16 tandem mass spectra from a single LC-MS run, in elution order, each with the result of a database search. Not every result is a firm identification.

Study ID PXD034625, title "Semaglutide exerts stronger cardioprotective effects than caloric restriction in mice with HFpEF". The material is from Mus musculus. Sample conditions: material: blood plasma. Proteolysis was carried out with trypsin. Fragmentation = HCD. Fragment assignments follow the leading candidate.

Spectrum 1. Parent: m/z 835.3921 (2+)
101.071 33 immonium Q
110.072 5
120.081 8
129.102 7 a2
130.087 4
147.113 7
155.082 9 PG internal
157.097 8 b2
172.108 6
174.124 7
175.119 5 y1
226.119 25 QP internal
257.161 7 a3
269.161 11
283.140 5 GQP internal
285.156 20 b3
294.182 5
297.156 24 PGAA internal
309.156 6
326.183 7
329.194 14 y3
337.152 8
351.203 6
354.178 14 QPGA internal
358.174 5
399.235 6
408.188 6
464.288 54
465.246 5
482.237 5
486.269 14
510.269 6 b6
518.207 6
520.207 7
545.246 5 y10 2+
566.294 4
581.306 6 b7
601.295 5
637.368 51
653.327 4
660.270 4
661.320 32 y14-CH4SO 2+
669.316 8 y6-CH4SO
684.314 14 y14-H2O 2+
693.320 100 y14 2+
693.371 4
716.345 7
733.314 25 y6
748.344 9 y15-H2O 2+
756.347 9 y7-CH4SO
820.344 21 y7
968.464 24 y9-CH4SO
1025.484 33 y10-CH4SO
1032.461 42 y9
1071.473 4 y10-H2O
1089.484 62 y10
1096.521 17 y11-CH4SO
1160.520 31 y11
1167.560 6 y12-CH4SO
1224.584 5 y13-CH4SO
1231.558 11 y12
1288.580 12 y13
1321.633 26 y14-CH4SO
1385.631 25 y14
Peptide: VGQPGAAGP(+15.99)VSPM(+15.99)C(+57.02)PGR - 0.65 / VGQPGAAGP(+15.99)VSP(+15.99)MC(+57.02)PGR - 0.05 / something else - 0.30
Positional isomers that this scan does not fully resolve.

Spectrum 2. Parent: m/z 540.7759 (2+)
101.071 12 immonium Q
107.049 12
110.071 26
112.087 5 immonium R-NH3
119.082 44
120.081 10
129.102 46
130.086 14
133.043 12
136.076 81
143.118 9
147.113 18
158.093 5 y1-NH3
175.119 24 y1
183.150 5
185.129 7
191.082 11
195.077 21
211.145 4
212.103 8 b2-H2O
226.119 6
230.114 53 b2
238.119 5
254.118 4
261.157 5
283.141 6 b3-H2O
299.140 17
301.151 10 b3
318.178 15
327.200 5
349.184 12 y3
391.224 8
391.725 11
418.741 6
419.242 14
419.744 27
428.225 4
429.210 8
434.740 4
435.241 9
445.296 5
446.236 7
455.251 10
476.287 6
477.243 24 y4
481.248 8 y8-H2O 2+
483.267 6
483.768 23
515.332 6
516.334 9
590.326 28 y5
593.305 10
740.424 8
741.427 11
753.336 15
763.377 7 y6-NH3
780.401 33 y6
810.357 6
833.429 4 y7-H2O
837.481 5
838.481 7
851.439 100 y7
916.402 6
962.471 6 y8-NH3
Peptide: TQAW(+3.99)LQSSR - 0.90
Modifications: oxidation to kynurenine on W4
Molecular formula: C45H73N15O16
Calculated monoisotopic mass: 1079.5360 Da
Protein: Apolipoprotein C-IV (Apoc4, Q61268)
Taxon: Mus musculus

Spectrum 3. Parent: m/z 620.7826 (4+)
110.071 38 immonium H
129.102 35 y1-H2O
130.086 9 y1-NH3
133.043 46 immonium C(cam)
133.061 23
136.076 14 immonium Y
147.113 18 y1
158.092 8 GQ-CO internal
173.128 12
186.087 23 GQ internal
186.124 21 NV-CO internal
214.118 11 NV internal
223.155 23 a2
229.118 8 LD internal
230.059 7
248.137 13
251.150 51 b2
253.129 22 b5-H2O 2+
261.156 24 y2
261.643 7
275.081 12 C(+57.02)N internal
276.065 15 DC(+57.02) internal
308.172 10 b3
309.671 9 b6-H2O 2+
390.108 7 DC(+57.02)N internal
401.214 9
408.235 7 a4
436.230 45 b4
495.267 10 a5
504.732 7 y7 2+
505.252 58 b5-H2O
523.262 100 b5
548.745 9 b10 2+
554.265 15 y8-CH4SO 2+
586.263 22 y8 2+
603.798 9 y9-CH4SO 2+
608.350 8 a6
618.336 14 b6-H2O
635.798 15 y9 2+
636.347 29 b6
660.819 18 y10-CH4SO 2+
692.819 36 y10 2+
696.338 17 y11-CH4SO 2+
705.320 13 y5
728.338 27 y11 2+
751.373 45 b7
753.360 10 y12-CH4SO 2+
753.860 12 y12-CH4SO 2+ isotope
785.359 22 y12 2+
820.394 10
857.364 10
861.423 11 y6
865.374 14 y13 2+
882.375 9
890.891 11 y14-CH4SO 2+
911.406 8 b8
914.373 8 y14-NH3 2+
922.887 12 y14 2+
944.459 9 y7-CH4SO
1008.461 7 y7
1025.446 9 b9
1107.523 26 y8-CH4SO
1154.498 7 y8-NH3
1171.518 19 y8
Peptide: HLGQSLDC(+57.02)NANVYM(+15.99)RPW(+31.99)ENK - 0.85 / something else - 0.15
Modifications: carbamidomethylation on C8, oxidation on M14 and dioxidation on W17
Molecular formula: C104H158N32O35S2
Calculated monoisotopic mass: 2479.1009 Da

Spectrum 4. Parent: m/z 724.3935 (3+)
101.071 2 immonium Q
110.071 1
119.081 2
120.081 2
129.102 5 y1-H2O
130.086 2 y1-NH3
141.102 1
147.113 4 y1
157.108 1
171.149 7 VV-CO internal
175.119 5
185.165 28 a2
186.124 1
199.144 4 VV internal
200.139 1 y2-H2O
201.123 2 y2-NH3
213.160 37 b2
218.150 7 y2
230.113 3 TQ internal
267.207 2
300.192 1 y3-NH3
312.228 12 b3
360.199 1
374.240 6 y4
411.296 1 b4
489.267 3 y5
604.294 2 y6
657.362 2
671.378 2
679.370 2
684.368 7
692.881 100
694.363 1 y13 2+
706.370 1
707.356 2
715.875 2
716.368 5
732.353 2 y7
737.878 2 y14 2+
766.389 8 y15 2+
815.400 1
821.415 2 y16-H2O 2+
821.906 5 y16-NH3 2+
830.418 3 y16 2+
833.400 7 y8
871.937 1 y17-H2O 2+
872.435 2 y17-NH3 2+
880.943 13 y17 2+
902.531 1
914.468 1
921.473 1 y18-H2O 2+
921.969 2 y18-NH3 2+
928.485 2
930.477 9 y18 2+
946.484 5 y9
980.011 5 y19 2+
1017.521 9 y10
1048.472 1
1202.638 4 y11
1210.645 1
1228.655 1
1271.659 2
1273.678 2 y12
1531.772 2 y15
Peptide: VLVVTQGSNAK(+57.02)ALTQDDGVAK - 0.90
Modifications: carbamidomethylation on K11
Molecular formula: C92H159N27O33
Calculated monoisotopic mass: 2170.1594 Da
Protein: Complement C3 (C3, P01027)
Taxon: Mus musculus

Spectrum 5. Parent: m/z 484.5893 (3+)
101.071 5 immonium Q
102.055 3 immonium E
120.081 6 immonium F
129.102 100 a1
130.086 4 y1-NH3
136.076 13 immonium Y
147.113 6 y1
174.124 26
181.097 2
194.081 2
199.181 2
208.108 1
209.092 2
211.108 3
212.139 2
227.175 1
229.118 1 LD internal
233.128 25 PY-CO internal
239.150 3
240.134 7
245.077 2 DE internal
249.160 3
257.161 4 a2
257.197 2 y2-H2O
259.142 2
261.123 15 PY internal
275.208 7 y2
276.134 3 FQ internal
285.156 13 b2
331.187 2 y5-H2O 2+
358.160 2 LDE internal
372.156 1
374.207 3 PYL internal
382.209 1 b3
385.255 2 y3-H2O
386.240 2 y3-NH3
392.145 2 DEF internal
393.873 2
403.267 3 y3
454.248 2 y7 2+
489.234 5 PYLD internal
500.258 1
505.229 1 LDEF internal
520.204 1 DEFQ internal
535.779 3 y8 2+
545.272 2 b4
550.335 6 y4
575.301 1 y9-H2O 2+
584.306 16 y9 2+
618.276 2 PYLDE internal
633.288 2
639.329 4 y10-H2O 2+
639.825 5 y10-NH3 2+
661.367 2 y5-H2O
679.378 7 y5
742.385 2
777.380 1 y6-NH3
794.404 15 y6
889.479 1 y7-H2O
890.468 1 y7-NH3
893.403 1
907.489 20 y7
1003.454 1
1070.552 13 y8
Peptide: (+57.02)-VQPYLDEFQKK - 0.75 / something else - 0.25

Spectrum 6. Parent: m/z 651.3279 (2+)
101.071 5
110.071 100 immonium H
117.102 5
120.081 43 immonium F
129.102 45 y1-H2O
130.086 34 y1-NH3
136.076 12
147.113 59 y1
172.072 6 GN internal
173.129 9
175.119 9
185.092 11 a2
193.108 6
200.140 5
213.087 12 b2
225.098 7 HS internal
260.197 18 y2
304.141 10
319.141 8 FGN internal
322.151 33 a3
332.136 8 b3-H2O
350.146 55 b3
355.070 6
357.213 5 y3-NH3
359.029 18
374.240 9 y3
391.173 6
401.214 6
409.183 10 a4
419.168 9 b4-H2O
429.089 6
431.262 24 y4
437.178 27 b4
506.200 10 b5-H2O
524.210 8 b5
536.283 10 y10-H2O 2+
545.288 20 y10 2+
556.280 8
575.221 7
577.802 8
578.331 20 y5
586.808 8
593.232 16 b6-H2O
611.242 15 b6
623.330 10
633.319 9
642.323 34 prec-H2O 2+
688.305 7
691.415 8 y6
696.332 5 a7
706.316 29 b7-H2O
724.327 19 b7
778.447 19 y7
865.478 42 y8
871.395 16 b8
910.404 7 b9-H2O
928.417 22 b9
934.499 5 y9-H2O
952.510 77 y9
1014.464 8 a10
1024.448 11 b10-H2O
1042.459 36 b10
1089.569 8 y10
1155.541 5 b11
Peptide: (+26.02)-EGHSSSLFGNIK - 0.85 / something else - 0.15
Modifications: an acetaldehyde adduct on the N-terminus
Calculated monoisotopic mass: 1300.6412 Da

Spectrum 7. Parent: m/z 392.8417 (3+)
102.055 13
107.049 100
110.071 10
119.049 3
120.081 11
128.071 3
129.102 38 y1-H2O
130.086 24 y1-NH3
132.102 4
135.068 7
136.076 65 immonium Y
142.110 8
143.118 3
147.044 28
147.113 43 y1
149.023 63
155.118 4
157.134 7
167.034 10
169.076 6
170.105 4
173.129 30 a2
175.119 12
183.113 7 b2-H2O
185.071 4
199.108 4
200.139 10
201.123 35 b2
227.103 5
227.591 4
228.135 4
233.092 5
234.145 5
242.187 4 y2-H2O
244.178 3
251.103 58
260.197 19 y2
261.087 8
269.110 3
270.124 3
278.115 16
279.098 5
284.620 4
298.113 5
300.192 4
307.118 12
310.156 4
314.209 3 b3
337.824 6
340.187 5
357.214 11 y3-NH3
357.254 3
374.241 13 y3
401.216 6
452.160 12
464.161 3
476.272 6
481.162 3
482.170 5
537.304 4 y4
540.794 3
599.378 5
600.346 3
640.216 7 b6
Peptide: LSISGEYNLK + an iron(III) ion in place of three protons (+52.911 Da) (site open) - 0.90

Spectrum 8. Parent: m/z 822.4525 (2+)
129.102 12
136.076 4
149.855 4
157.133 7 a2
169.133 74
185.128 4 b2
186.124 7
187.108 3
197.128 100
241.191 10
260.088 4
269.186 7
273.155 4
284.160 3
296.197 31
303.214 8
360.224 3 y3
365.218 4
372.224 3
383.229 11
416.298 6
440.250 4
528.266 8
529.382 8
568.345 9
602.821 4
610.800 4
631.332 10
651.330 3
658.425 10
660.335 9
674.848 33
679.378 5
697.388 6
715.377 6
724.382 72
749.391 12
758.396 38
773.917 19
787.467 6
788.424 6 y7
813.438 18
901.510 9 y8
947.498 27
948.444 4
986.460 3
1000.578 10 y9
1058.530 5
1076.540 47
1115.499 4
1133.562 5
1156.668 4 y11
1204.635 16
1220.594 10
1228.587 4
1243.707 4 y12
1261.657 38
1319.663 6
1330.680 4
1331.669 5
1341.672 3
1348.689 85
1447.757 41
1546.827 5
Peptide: AISESGVVINTNVGKK(+27.99) - 0.30 / AISESGVVINTNVGK(+27.99)K - 0.05 / something else - 0.65
Positional isomers that this scan does not fully resolve.

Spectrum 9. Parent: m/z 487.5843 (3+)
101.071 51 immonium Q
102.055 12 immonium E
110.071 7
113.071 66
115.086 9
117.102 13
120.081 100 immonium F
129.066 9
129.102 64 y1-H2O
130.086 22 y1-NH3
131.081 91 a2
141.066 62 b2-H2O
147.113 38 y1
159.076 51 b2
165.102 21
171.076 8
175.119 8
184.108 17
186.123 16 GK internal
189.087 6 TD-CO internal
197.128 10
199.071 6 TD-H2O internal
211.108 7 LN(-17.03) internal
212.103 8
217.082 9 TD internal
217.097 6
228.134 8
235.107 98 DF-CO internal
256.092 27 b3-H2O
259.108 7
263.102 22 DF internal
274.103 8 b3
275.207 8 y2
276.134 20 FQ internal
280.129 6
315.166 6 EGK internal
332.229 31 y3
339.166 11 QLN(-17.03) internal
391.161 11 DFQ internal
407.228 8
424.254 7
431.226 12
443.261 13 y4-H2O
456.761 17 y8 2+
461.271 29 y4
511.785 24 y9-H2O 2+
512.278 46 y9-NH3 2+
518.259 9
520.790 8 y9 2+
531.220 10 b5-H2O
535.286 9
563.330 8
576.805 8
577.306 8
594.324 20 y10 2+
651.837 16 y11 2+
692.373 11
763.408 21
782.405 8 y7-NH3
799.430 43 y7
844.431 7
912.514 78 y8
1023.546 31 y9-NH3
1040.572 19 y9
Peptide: GTDFQLN(-17.03)QLEGKK - 0.50 / GTDFQLNQ(-17.03)LEGKK - 0.25 / something else - 0.25
Positional isomers that this scan does not fully resolve.

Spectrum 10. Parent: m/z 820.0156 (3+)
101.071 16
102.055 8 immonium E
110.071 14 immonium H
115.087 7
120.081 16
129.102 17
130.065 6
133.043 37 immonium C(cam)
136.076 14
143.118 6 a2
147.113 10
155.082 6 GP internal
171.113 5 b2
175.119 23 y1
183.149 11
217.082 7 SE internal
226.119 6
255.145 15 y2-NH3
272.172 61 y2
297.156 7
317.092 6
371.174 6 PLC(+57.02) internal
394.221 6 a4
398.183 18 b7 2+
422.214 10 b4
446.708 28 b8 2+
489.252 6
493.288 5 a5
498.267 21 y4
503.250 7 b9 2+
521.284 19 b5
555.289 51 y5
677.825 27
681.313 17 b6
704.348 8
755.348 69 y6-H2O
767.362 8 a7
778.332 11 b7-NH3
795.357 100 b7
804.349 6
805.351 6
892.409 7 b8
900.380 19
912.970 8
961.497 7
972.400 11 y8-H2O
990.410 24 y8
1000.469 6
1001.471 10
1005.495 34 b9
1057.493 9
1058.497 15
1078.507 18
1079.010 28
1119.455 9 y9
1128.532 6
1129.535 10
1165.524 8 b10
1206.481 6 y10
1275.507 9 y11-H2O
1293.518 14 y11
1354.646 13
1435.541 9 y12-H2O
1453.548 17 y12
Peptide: AVNHVC(+57.02)NPLC(+57.02)SSEGC(+57.02)W(+31.99)GPEPR - 0.90
Modifications: carbamidomethylation on C6, carbamidomethylation on C10, carbamidomethylation on C15 and dioxidation on W16
Molecular formula: C100H152N32O35S3
Calculated monoisotopic mass: 2457.0260 Da
Protein: Epidermal growth factor receptor (Egfr, Q01279)
Taxon: Mus musculus

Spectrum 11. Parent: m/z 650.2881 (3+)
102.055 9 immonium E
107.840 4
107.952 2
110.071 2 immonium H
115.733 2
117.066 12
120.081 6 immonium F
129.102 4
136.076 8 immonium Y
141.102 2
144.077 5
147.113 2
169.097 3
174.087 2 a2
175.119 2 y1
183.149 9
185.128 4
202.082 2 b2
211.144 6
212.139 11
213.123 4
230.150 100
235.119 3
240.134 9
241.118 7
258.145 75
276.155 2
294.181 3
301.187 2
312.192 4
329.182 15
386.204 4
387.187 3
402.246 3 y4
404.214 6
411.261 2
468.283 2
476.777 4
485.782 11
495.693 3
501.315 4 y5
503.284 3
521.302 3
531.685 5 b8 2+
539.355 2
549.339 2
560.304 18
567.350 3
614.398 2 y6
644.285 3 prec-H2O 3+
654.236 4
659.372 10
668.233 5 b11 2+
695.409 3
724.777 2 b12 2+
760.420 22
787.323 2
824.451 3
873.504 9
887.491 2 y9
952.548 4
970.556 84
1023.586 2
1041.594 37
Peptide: NSYPHFYDGSEIVVAGR with a calcium ion in place of two protons (+37.947 Da) (unlocalised) - 0.40 / something else - 0.60

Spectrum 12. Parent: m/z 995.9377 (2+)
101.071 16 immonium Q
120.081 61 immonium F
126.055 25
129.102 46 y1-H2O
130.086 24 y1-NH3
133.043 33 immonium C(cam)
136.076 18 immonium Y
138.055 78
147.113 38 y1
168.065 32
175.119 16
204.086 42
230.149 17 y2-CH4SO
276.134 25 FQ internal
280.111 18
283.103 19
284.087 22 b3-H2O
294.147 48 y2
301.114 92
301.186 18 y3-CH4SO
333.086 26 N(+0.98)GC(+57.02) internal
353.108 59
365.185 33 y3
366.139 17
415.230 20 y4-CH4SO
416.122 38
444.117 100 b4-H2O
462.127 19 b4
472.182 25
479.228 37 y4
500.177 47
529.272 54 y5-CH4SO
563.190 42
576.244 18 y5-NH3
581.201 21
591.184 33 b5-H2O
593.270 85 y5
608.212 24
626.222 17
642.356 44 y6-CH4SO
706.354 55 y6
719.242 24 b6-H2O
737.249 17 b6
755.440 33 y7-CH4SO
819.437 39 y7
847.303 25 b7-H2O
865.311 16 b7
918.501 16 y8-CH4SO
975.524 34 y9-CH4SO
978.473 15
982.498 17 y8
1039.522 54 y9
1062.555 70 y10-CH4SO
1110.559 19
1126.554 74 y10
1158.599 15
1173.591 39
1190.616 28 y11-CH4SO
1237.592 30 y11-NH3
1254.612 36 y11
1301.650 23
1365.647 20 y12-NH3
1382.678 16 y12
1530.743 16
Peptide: EN(+0.98)GC(+57.02)FQQSGYLLNNAM(+15.99)K - 0.99
Modifications: deamidation on N2, carbamidomethylation on C4 and oxidation on M16
Molecular formula: C83H127N23O30S2
Calculated monoisotopic mass: 1989.8561 Da
Protein: Pregnancy zone protein (Pzp, Q61838)
Taxon: Mus musculus

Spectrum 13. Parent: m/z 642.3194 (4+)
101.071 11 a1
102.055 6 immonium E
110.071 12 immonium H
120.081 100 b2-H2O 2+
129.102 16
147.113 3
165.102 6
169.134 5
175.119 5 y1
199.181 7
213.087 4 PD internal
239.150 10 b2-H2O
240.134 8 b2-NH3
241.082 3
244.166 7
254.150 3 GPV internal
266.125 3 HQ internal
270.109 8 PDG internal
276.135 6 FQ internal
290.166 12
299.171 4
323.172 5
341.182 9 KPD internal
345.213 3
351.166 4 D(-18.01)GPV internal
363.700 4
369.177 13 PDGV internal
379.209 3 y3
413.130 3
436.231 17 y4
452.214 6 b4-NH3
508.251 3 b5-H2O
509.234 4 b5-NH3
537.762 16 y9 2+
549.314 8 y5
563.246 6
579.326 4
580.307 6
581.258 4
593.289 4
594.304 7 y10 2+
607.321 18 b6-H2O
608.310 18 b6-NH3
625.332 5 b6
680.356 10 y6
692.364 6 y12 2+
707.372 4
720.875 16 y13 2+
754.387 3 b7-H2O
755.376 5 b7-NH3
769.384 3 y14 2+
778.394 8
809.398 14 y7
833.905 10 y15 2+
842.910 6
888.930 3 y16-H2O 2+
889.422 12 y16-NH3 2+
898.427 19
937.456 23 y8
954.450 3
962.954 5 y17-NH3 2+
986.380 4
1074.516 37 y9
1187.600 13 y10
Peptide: QKPDGVFQED(-18.01)GPVIHQEMIGGFR - 0.70 / QKPDGVFQE(-18.01)DGPVIHQEMIGGFR - 0.15
Positional isomers that this scan does not fully resolve.
Protein: Complement C3 (C3, P01027)
Taxon: Mus musculus

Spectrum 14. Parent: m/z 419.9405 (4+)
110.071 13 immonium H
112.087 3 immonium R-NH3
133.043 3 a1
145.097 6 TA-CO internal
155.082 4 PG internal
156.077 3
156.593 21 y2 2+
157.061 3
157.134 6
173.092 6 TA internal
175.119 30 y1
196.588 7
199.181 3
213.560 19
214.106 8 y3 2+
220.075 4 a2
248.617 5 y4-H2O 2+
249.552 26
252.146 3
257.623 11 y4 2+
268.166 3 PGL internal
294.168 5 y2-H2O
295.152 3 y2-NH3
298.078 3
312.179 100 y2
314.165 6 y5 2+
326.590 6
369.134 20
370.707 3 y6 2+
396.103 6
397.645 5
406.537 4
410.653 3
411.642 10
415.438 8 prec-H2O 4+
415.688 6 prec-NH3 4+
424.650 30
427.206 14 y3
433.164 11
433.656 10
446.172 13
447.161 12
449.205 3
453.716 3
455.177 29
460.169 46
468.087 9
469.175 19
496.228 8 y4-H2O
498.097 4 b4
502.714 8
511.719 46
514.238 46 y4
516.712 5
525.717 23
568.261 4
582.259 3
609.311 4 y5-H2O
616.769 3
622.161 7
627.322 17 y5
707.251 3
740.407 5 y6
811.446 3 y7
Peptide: C(+57.02)SPDPGLTALLSDHR with a calcium ion in place of two protons (+37.947 Da) (unlocalised) - 0.90
Protein: Hemopexin (Hpx, Q91X72)
Taxon: Mus musculus

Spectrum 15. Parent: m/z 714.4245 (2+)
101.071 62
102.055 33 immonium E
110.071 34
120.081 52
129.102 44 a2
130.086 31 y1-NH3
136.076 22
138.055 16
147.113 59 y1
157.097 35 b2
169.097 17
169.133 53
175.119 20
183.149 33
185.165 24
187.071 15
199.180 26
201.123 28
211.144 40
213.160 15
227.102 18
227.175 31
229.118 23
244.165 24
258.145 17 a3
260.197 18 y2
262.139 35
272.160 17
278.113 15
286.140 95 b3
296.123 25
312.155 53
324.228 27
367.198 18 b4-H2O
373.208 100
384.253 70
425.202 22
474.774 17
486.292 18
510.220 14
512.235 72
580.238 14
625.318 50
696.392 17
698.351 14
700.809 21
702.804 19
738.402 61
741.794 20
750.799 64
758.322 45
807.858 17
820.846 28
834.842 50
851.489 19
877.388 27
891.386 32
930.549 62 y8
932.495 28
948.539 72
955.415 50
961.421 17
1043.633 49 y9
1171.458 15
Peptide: VGEVLN(+0.98)SILLELK - 0.90
Modifications: deamidation on N6
Molecular formula: C65H114N14O21
Calculated monoisotopic mass: 1426.8283 Da
Protein: Angiotensinogen (Agt, P11859)
Taxon: Mus musculus

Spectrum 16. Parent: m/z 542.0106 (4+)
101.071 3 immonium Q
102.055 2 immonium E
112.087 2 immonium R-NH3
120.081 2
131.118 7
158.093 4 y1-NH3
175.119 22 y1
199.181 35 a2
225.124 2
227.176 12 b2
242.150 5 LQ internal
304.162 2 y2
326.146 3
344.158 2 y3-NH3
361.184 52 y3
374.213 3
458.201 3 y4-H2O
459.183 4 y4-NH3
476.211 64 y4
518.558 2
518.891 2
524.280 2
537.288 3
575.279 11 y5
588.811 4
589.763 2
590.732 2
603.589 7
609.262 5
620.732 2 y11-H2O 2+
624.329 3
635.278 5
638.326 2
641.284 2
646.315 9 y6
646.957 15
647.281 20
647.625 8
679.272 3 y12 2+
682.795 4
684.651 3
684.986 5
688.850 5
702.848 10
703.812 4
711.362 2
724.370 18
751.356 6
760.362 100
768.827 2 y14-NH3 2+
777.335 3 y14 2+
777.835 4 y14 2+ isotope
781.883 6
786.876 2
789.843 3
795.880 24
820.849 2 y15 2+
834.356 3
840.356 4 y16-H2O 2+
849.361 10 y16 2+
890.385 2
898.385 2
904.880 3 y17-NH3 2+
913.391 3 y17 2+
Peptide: IILQGSPVVQMAEDAVDGER, carrying a calcium ion in place of two protons (+37.947 Da) at an undetermined site - 0.90
Protein: Complement C3 (C3, P01027)
Taxon: Mus musculus